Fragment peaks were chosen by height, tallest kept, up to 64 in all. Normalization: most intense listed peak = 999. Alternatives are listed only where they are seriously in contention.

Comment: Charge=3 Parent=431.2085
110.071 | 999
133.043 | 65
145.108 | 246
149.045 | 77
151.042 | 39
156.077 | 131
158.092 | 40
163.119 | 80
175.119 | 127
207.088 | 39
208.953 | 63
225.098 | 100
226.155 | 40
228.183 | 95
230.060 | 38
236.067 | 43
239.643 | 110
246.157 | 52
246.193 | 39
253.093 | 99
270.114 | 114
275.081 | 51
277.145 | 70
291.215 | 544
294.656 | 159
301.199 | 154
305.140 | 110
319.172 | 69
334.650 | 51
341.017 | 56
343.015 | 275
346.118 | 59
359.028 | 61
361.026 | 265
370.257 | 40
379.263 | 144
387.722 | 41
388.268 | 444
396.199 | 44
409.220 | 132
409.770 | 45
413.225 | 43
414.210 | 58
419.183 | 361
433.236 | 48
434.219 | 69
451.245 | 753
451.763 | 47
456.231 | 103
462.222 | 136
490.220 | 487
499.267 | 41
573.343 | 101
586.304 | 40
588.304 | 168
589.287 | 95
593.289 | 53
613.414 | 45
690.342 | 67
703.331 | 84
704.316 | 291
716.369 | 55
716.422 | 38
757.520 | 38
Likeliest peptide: (+144.10)-C(+57.02)NAVDHC(+57.02)K(+144.10)
How sure: confident
Modified residues: an iTRAQ 4-plex tag on the N-terminus, carbamidomethylation on C1, carbamidomethylation on C7 and an iTRAQ 4-plex tag on K8
Formula: C46[13C]6H86N16[15N]2O16S2
Calculated mass: 1290.6053 Da
Explained intensity: 56%
Protein: Prosaposin (Psap, Q61207)
Residues: 545-552
Organism: Mus musculus
Measured neutral mass: 1290.604 Da
Order not shown by the fragments: none
Matched peaks: 291.215 [y1] | 451.245 [y2] | 588.304 [y3] | 294.656 [y3(2+)] | 703.331 [y4] | 305.140 [b1] | 419.183 [b2] | 490.220 [b3] | 589.287 [b4] | 704.316 [b5] | 433.236 [y2-H2O] | 434.219 [y2-NH3] | 277.145 [a1] | 462.222 [a3] | 225.098 [int(DH-CO)] | 253.093 [int(DH)] | 110.071 [immonium H] | 133.043 [immonium C(cam)] | 145.108 [tag ion]

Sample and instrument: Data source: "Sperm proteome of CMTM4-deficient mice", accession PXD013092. This sample is of Mus musculus origin. Conditions of this sample: material: sperm; itraq mix: Cmtm4 knockout and wild type. Digestion: trypsin. MS used: Q Exactive.